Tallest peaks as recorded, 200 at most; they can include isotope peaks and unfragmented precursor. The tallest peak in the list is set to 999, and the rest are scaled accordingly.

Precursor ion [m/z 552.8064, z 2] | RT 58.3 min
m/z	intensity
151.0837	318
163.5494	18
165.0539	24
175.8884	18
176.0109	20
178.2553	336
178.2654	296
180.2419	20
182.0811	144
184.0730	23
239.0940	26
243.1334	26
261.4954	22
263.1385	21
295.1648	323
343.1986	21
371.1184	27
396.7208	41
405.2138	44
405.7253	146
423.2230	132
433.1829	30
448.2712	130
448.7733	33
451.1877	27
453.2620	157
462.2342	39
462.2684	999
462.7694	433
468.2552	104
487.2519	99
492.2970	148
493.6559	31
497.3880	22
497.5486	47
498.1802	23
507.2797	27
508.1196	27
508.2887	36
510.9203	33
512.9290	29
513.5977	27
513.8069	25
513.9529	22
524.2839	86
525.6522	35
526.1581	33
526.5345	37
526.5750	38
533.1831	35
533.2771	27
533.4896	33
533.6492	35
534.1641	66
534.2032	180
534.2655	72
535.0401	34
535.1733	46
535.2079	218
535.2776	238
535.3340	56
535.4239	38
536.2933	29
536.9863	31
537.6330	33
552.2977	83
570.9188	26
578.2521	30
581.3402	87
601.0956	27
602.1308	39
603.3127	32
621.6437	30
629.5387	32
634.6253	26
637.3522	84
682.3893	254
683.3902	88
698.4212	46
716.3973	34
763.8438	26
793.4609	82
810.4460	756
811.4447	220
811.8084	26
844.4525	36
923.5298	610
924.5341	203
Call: DPVRLTQLY
Confidence: 0.99
Not ruled out: -
Monoisotopic mass: 1103.5975 Da | Error: +0.7 ppm | Share of listed intensity explained: 56% | Bond coverage: 6 of 8 | Protein: Fermitin family homolog 3 (FERMT3, Q86UX7) | Protein's organism: Homo sapiens | Residues whose order the peaks leave open: D1-V3
Peak annotations: 182.0811 y1, 295.1648 y2, 343.1986 internal LTQ, 396.7208 b7-18^2, 405.2138 y3-18, 405.7253 b7^2, 423.2230 y3, 453.2620 b8-18^2, 462.2684 b8^2, 462.7694 b8^2 iso1, 468.2552 b4, 581.3402 b5, 637.3522 y5, 682.3893 b6, 683.3902 b6 iso1, 793.4609 y6, 810.4460 b7, 811.4447 b7 iso1, 923.5298 b8, 924.5341 b8 iso1

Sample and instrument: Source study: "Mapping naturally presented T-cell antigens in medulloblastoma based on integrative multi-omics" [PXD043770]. The origin of the sample is Homo sapiens. Protease: none. Spectra were recorded on Orbitrap Fusion Lumos using CID fragmentation.